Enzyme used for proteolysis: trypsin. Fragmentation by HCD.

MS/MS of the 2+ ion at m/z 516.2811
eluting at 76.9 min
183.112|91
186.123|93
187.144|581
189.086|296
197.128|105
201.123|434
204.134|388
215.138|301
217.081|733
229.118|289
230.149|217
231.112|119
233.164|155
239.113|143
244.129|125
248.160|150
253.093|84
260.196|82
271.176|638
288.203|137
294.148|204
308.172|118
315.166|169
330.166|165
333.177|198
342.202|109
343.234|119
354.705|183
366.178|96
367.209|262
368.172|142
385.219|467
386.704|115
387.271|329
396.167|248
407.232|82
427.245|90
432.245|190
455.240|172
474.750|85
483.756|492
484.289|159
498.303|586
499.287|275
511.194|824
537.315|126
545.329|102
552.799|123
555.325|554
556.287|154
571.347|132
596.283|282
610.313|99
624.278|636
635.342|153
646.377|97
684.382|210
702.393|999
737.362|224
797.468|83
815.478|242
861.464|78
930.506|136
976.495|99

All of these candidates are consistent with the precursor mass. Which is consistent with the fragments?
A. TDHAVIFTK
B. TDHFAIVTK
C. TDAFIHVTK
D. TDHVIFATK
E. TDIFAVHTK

TDIFAVHTK, option E. Tally of matched b and y ions: 4 for A, 4 for B, 5 for C, 4 for D and 9 for E.

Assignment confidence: 0.99
Identified fragments: 189.086 (a2), 217.081 (b2), 230.149 (y2-H2O), 248.160 (y2), 308.172 (AVH internal), 330.166 (b3), 367.209 (y3-H2O), 385.219 (y3), 455.240 (FAVH internal), 484.289 (y4), 537.315 (y5-H2O), 555.325 (y5), 684.382 (y6-H2O), 702.393 (y6), 797.468 (y7-H2O), 815.478 (y7), 930.506 (y8)